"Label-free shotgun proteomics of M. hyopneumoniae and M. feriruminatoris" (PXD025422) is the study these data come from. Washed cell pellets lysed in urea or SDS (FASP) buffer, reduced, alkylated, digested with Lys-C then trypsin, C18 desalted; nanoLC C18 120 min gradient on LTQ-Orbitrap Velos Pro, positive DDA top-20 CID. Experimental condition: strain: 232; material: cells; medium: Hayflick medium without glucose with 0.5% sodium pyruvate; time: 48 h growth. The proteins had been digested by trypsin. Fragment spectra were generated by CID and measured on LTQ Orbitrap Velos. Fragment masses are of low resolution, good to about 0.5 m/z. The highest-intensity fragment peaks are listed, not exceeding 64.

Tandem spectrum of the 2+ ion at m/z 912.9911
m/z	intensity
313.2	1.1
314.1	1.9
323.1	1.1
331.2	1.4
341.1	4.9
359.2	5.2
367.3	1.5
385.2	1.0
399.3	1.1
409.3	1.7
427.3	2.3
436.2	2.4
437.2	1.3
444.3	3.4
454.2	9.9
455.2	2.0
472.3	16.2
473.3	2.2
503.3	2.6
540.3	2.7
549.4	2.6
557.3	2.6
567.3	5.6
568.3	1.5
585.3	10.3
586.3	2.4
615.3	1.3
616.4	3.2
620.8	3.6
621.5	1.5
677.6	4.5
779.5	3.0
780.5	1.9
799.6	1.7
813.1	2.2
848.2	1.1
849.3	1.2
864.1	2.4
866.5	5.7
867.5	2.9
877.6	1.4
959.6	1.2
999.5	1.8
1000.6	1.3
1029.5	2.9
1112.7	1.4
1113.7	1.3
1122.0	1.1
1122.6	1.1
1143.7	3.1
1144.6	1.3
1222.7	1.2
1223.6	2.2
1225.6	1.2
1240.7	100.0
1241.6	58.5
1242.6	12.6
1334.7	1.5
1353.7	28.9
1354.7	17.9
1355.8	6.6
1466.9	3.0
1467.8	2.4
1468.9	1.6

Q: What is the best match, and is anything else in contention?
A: ISSAILPNYSYIENLK
Est. probability: 99%
Other contenders: none

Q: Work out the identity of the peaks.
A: 503.3 is y4 | 616.4 is y5 | 866.5 is y7 | 1143.7 is y9 | 1240.7 is y10 | 620.8 is y10 2+ | 1353.7 is y11 | 677.6 is y11 2+ | 1466.9 is y12 | 813.1 is y14 2+ | 359.2 is b4 | 472.3 is b5 | 585.3 is b6 | 959.6 is b9 | 1223.6 is y10-NH3 | 341.1 is b4-H2O | 454.2 is b5-H2O | 567.3 is b6-H2O | 444.3 is a5 | 557.3 is a6 | 455.2 is b5-H2O M+1 | 473.3 is b5 M+1 | 568.3 is b6-H2O M+1 | 586.3 is b6 M+1 | 867.5 is y7 M+1 | 1144.6 is y9 M+1 | 1241.6 is y10 M+1 | 1354.7 is y11 M+1 | 1467.8 is y12 M+1

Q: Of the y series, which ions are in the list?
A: y4, y5, y7, y9, y10, y11, y12 and y14.